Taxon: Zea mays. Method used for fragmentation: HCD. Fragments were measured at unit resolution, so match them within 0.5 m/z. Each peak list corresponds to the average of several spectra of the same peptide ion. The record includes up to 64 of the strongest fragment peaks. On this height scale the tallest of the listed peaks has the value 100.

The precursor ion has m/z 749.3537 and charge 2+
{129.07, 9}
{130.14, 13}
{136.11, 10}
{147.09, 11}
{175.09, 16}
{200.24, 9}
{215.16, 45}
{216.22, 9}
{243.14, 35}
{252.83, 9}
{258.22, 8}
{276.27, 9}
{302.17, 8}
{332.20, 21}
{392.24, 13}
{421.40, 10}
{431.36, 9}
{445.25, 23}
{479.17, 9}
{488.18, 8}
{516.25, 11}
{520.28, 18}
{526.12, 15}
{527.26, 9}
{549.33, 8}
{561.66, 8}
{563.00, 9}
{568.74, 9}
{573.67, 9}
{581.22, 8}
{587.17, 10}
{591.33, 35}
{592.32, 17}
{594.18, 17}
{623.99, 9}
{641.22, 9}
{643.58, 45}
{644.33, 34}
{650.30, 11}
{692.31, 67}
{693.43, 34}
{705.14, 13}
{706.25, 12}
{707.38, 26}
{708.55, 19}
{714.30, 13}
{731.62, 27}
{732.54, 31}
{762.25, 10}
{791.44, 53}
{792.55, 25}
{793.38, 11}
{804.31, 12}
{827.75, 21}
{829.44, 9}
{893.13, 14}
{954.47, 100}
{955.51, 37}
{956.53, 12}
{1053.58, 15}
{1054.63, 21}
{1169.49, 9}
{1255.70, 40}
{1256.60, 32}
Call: IESDVYVTAQGC(cam)R
Estimated probability: 0.99
Modifications: carbamidomethylation on C12
Chemical formula: C62H100N18O23S
Matched intensity: 53%
Stretches of unproven order: I1-E2, S3-D4, G11-C12
Labelled peaks:
136.11	immonium Y
175.09	y1
215.16	a2
243.14	b2
302.17	a3
392.24	y3
445.25	b4
516.25	a5
520.28	y4
591.33	y5
592.32	y5 M+1
692.31	y6
693.43	y6 M+1
707.38	b6
791.44	y7
792.55	y7 M+1
954.47	y8
955.51	y8 M+1
1053.58	y9
1255.70	y11
1256.60	y11 M+1